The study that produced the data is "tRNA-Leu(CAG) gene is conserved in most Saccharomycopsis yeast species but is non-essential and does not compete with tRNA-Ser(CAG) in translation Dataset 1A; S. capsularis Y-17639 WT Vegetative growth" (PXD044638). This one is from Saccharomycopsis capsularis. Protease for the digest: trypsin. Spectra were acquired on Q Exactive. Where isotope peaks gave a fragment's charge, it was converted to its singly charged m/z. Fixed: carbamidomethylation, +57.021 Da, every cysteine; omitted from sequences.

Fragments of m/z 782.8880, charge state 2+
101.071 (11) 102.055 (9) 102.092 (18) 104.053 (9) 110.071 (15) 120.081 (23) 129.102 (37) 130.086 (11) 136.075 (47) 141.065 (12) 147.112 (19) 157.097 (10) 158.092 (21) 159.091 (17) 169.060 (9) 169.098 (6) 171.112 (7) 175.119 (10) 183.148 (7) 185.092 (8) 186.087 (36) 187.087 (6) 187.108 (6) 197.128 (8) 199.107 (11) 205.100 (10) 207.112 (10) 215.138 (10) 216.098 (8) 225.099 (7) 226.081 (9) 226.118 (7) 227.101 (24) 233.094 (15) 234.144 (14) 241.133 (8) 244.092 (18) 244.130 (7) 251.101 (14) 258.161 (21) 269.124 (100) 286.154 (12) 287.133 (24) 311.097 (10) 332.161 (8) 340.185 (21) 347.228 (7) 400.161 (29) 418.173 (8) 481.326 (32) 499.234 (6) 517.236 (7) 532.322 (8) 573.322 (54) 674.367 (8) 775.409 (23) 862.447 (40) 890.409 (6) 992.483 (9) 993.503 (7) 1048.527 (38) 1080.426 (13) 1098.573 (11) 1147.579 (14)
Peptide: NATMVWSTTPELSK
ID confidence: very strong
Monoisotopic mass: 1563.7603 Da
Error: +0.7 ppm
Share of listed intensity explained: 64%
Bonds covered: 11 of 13
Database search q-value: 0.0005
Source protein: Ubiquinone biosynthesis monooxygenase COQ6, mitochondrial (COQ6, A0AAV5QQH3)
Location: 254-267
Measured neutral mass: 1563.761 Da
Order not shown by the fragments: N1-A2, P10-E11
Ion assignments: y1+ (147.112), y2+ (234.144), y3+ (347.228), y5+ (573.322), y6+ (674.367), y7+ (775.409), y8+ (862.447), y9+ (1048.527), y10+ (1147.579), b2+ (186.087), b3+ (287.133), b4+ (418.173), b5+ (517.236), y1-H2O+ (129.102), y1-NH3+ (130.086), b2-NH3+ (169.060), b3-H2O+ (269.124), b4-H2O+ (400.161), b5-H2O+ (499.234), a2+ (158.092), TP-CO internal (171.112), TP internal (199.107), TM-CO internal (205.100), PE internal (227.101), TM internal (233.094), VW-CO internal (258.161), VW internal (286.154), TMV internal (332.161), PEL internal (340.185), Imm-E (102.055), Imm-M (104.053), Imm-W (159.091)